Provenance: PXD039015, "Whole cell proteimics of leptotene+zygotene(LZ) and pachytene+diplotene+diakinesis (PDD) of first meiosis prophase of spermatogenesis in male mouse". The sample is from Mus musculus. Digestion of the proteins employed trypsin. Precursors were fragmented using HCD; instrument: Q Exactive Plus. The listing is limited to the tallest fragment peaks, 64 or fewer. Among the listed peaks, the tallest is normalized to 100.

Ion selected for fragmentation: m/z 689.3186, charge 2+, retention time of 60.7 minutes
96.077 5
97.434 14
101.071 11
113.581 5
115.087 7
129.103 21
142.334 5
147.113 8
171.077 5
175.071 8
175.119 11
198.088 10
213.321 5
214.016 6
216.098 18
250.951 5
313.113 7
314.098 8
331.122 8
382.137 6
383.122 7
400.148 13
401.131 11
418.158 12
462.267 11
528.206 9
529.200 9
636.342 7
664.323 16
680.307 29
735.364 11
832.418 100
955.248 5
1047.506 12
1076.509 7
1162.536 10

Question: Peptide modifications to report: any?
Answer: No modification to report.

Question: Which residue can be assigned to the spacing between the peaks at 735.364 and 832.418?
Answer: It works out to 97.054, which fits proline (P) (residue mass 97.053).

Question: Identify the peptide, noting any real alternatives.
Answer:
1. QSDSQPASDSLSR (prob. 0.99)

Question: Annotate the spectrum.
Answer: 832.418 y8+, 680.307 prec-H2O++, 216.098 b2+, 664.323 y6+, 400.148 b4-H2O+, 418.158 b4+, 1047.506 y10+, 175.119 y1+, 101.071 a1+, 462.267 y4+, 401.131 b4-NH3+, 735.364 y7+, 198.088 b2-H2O+, 1162.536 y11+, 528.206 b5-H2O+, 314.098 b3-NH3+, 331.122 b3+, 313.113 b3-H2O+

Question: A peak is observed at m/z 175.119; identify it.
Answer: m/z 175.119: y1+, the last residue (R), charge 1+.

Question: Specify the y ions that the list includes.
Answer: y1, y4, y6, y7, y8, y10 and y11.

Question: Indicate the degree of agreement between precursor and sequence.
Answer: The theoretical value, m/z 689.3157, yields a relative error of +4.2 ppm.

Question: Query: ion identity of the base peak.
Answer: The ion y8+ gives the peak at m/z 832.418; it corresponds to the last 8 residues (PASDSLSR), charge 1+.